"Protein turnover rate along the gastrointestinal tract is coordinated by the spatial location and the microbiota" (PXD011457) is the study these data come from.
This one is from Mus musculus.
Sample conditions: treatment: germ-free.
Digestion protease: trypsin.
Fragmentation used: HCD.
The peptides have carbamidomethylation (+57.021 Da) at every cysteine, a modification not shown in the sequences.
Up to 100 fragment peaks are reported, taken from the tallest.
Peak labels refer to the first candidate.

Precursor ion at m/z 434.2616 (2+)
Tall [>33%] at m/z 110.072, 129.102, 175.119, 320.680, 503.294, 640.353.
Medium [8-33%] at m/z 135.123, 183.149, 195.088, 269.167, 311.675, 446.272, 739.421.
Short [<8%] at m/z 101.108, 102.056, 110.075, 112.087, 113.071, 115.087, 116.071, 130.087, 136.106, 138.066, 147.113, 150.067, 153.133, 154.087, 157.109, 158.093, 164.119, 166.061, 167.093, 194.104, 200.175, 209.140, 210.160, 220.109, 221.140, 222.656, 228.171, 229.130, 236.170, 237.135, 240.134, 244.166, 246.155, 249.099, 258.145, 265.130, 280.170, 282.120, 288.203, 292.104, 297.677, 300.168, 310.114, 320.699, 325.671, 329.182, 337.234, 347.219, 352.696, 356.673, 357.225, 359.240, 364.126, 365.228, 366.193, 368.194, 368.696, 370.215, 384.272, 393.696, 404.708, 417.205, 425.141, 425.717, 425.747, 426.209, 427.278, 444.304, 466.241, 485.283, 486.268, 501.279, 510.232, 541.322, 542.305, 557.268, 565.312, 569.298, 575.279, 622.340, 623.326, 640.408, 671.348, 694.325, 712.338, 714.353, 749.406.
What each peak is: y1 +R 175.119, y2 +A 246.155, y3 +L 359.240, y4 +S 446.272, y5 +G 503.294, y6 +H 640.353, y6^2 320.680, y7 +V 739.421, y7^2 370.215, b2 +KV 228.171, b3 +H 365.228, y1-H2O 157.109, y1-NH3 158.093, y2-NH3 229.130, y5-H2O 485.283, y5-NH3 486.268, y6-H2O 622.340, y6-NH3 623.326, y6-H2O^2 311.675, b2-H2O 210.160, b3-H2O 347.219, a1 101.108, a2 200.175, a3 337.234, parent-NH3^2 425.747, internal HG-CO 167.093, internal HG 195.088, internal VH-CO 209.140, internal VH 237.135, internal GSL-H2O 240.134, internal GSL 258.145, internal HGS 282.120, internal GSLA 329.182, H immonium 110.072, R-NH3 immonium 112.087
Sequences that fit:
- KVHGSLAR: 99%
Mods: none; Intensity explained: 66%; Cleavages seen: 7 of 7; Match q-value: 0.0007; From protein: Ubiquitin-like FUBI-ribosomal protein eS30 fusion protein (Fau, P62862); Taxon: Mus musculus; Measured neutral mass: 866.509 Da; Termini: one end was not made by the enzyme; Order not shown by the fragments: none